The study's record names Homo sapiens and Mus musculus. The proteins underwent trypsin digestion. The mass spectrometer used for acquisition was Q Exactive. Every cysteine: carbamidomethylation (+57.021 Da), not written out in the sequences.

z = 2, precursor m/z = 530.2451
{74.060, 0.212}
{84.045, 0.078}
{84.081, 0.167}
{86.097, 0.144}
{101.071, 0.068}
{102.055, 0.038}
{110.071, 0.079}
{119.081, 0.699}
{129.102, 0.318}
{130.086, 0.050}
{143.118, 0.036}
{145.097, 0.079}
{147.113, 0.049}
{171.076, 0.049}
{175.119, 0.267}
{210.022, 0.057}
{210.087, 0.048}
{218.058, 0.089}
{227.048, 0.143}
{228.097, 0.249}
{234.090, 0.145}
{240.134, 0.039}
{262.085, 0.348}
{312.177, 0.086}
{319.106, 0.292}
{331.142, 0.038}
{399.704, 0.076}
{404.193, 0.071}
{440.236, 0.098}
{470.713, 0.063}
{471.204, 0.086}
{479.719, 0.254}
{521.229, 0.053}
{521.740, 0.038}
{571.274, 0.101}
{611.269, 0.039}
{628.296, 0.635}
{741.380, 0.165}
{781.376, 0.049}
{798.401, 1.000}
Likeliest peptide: TCGLGMQHR - near certain, 99%
Mods: only the fixed ones; Monoisotopic mass: 1058.4750 Da; Error: +0.6 ppm; Share of listed intensity explained: 66%; Cleavages seen: 8 of 8; Precursor neutral mass: 1058.476 Da; Residues the ladder does not order: none
Annotation:
a_1	74.060
immonium Q-NH3	84.045
immonium L/I	86.097
immonium Q	101.071
immonium H	110.071
y_1	175.119
int CG	218.058
a_2	234.090
b_2	262.085
y_2	312.177
b_3	319.106
int CGL	331.142
y_7(2+)	399.704
y_3	440.236
b_5-H2O	471.204
y_8(2+)	479.719
y_4	571.274
y_5-NH3	611.269
y_5	628.296
y_6	741.380
y_7-NH3	781.376
y_7	798.401